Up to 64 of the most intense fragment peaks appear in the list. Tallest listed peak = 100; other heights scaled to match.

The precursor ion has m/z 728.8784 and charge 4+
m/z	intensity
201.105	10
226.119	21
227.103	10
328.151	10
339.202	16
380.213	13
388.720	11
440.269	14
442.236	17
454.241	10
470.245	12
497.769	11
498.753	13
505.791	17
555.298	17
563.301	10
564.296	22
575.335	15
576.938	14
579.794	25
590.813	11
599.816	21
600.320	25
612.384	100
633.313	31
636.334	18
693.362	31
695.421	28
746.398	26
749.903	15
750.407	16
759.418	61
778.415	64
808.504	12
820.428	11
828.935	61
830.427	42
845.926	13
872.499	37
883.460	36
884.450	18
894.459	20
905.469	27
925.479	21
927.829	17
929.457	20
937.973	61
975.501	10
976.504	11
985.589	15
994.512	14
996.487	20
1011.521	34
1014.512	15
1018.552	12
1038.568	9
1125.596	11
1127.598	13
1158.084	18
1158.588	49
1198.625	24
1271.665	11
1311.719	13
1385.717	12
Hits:
1. MPQLKPETISMTGLNLFQHLC[Carbamidomethyl]NLAR (near certain)
Mass error: -0.9 ppm; Intensity explained: 54%; Bonds covered: 16 of 24; Protein match: Ubiquitin carboxyl-terminal hydrolase 34 (USP34, Q70CQ2); Location: 1057-1081; Species: Homo sapiens; Order not shown by the fragments: P2-L4, P6-T8, C21-R25
Peak assignments: {"201.105": "a(2)", "226.119": "internal-PQ", "227.103": "internal-PE", "328.151": "internal-PET", "339.202": "internal-PQL", "442.236": "y(7)++", "454.241": "b(8)-H2O++", "470.245": "b(4)", "563.301": "b(10)++", "579.794": "y(9)++", "633.313": "y(5)", "636.334": "y(10)++", "693.362": "y(11)++", "746.398": "y(6)", "749.903": "y(12)++", "750.407": "y(12)++ 13C", "778.415": "y(13)++", "820.428": "y(14)-NH3++", "828.935": "y(14)++", "883.460": "y(7)", "884.450": "y(7) 13C", "894.459": "y(15)++", "925.479": "b(8)", "927.829": "y(24)+++", "929.457": "y(16)-NH3++", "937.973": "y(16)++", "994.512": "y(17)++", "1011.521": "y(8)", "1038.568": "b(9)", "1125.596": "b(10)", "1158.084": "y(20)++", "1158.588": "y(9)", "1271.665": "y(10)", "1385.717": "y(11)"}

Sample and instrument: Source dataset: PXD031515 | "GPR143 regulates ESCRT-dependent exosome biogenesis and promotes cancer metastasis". The sample originates from Homo sapiens. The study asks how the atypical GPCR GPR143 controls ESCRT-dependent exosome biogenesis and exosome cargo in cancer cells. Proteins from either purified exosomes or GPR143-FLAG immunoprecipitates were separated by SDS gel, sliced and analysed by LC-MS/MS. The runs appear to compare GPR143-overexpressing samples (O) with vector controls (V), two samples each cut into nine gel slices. These spectra were measured on Q Exactive.